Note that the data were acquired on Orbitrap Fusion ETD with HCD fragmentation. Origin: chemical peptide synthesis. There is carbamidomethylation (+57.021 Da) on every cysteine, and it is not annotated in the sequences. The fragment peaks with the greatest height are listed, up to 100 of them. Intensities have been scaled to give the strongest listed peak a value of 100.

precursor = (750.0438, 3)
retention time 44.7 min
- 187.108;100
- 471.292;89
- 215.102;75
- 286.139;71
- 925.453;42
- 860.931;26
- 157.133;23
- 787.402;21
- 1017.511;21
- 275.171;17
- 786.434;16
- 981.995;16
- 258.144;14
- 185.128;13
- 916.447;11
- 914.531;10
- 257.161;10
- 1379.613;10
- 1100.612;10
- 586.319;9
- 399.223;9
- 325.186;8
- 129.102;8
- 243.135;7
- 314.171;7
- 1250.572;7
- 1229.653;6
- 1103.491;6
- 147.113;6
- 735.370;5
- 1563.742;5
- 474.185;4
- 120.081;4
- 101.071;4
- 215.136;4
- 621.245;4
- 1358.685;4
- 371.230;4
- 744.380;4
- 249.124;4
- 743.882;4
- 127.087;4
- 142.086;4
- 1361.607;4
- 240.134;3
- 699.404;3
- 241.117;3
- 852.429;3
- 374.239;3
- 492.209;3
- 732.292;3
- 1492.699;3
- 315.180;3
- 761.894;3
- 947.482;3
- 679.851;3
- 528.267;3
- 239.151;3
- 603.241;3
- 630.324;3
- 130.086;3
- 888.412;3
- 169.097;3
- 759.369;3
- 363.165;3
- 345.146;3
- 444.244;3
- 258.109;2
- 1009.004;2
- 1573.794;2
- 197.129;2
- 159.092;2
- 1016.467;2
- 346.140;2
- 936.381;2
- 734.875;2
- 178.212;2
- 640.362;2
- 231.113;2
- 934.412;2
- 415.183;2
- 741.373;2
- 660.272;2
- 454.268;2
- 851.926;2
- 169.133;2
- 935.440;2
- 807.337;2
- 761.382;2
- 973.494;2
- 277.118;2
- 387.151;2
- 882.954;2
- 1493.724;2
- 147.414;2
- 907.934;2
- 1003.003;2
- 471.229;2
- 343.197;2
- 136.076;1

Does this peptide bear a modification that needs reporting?
No modifications to list.

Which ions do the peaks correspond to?
y_1 +K 147.113
y_2 +Q 275.171
y_3 +V 374.239
y_4 +P 471.292
y_5 +D 586.319
y_6 +L 699.404
y_7 +S 786.434
y_8 +K 914.531
y_9 +W 1100.612
y_10 +E 1229.653
y_11 +E 1358.685
y_11++ 679.851
y_12++ +Q 743.882
y_13 +S 1573.794
y_13++ 787.402
y_14++ +F 860.931
y_15++ +E 925.453
y_16++ +I 981.995
y_17++ +A 1017.511
b_2 +DV 215.102
b_3 +A 286.139
b_4 +I 399.223
b_5 +E 528.267
y_1-H2O 129.102
y_1-NH3 130.086
y_2-H2O 257.161
y_4-NH3 454.268
y_12-H2O++ 734.875
y_12-NH3++ 735.370
y_14-H2O++ 851.926
y_15-H2O++ 916.447
y_17-NH3++ 1009.004
a_2 187.108
a_3 258.144
a_4 371.230
int. AI-CO 157.133
int. PV-CO 169.133
int. AI 185.128
int. PV 197.129
int. IE-CO 215.136
int. IE 243.135
int. EF-CO 249.124
int. QE 258.109
int. EF 277.118
int. AIE 314.171
int. WK 315.180
int. PVQ 325.186
int. SQE 345.146
int. FSQ 363.165
int. QEE 387.151
int. KSLD 444.244
int. SQEE 474.185
int. EFSQ 492.209
imm. Q 101.071
imm. F 120.081
imm. W 159.092
y_12++ 13C 744.380
y_14-H2O++ 13C 852.429

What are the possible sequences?
DVAIEFSQEEWKSLDPVQK
Confidence in the match: firm, 99%

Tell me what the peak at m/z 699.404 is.
The signal at m/z 699.404 corresponds to y_6, namely the last 6 residues (LDPVQK), charge 1+.

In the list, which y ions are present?
y1, y2, y3, y4, y5, y6, y7, y8, y9, y10, y11, y12, y13, y14, y15, y16 and y17.